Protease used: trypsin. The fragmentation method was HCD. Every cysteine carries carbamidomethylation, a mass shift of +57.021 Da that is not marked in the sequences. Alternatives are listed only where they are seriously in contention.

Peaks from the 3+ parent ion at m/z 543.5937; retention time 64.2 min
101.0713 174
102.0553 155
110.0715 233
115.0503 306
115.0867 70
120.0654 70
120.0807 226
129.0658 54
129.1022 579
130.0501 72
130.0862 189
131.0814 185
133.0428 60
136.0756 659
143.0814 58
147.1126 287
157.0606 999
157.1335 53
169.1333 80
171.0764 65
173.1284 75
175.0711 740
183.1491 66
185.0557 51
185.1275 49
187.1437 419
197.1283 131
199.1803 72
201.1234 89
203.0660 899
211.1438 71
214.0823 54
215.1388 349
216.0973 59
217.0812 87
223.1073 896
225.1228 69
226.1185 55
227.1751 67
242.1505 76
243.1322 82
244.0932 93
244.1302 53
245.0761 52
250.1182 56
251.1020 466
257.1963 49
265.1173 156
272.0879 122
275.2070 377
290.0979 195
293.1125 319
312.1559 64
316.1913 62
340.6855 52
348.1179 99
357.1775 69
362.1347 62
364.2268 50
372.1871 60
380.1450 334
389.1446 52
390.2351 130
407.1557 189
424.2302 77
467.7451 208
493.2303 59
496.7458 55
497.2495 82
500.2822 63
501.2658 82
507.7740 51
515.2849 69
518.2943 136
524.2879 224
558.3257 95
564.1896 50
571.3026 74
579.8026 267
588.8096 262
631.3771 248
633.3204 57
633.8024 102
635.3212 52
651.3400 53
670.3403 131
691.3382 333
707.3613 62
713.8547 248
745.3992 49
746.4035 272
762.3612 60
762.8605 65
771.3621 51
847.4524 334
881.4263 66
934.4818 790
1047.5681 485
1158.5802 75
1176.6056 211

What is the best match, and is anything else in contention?
SDSYELSTDLQDKK, probability 0.99

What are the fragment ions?
Q immonium: 101.0713
E immonium: 102.0553
y_1-18: 129.1022
y_1-17: 130.0862
Y immonium: 136.0756
y_1: 147.1126
int LS-28: 173.1284
a_2: 175.0711
b_2-18: 185.0557
int LS: 201.1234
b_2: 203.0660
int EL-28: 215.1388
int QD-28: 216.0973
int TD: 217.0812
int SY-28: 223.1073
int EL-18: 225.1228
int LQ: 242.1505
int EL: 243.1322
int QD: 244.0932
int DK: 244.1302
int SY: 251.1020
y_2-18: 257.1963
int YE-28: 265.1173
b_3-18: 272.0879
y_2: 275.2070
b_3: 290.0979
int YE: 293.1125
y_5(2+): 316.1913
int DLQ: 357.1775
int SYE-18: 362.1347
int QDK: 372.1871
int SYE: 380.1450
y_3: 390.2351
y_7(2+): 424.2302
y_8(2+): 467.7451
int SYEL: 493.2303
y_4-18: 500.2822
y_4-17: 501.2658
y_9-18(2+): 515.2849
y_4: 518.2943
y_9(2+): 524.2879
b_5-18: 564.1896
y_10-18(2+): 579.8026
y_10(2+): 588.8096
y_5: 631.3771
y_11(2+): 670.3403
y_12(2+): 713.8547
y_6: 746.4035
y_13-18(2+): 762.3612
y_13-17(2+): 762.8605
y_13(2+): 771.3621
y_7: 847.4524
y_8: 934.4818
y_9: 1047.5681
y_10: 1176.6056

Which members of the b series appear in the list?
b2 and b3.

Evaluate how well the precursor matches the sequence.
The error is +1.0 ppm relative to the theoretical m/z of 543.5932.

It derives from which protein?
IQ motif and SEC7 domain-containing protein 2 (IQSEC2, Q5JU85), residues 320 to 333.

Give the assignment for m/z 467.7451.
At m/z 467.7451: y_8(2+), corresponding to the last 8 residues (STDLQDKK), charge 2+.